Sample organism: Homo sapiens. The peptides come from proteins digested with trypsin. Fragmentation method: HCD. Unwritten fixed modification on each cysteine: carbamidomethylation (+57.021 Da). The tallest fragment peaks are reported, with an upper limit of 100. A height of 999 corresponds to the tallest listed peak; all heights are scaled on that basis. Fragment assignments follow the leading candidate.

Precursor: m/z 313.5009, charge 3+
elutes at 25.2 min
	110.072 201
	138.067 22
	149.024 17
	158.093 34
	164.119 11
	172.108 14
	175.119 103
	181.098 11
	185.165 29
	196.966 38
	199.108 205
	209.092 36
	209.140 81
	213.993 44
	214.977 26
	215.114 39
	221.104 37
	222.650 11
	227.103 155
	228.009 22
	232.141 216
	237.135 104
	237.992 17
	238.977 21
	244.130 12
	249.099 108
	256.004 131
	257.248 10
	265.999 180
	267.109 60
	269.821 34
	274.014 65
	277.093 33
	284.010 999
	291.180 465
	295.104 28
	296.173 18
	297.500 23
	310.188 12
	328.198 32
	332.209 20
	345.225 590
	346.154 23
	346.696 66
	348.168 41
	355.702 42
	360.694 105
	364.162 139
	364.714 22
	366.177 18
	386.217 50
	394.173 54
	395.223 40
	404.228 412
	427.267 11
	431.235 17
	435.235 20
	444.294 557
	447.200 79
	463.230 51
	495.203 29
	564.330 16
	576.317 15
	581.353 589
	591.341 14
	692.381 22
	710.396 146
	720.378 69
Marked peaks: y_1 (175.119), y_2 (232.141), y_3 (345.225), y_4 (444.294), y_4 2+ (222.650), y_5 (581.353), y_5 2+ (291.180), y_6 (710.396), y_6 2+ (355.702), y_7 2+ (404.228), y_7 3+ (269.821), b_4 (495.203), y_1-NH3 (158.093), y_2-NH3 (215.114), y_3-NH3 (328.198), y_4-NH3 (427.267), y_5-NH3 (564.330), y_6-H2O (692.381), y_6-H2O 2+ (346.696), y_7-H2O 2+ (395.223), internal PE-CO (199.108), internal PE-H2O (209.092), internal HV-CO (209.140), internal PE (227.103), internal HV (237.135), internal EH-H2O (249.099), internal EH (267.109), internal PEH-H2O (346.154), internal EHV-H2O (348.168), internal PEH (364.162), internal EHV (366.177), internal PEHV (463.230), internal PEHVL (576.317), H immonium (110.072)
Best match: MPEHVLGR
Match probability: 99%
Molecular formula: C40H67N13O11S
Theoretical neutral mass: 937.4804 Da
Cleavages seen: 7 of 7
Observed mass: 937.481 Da
Stretches of unproven order: none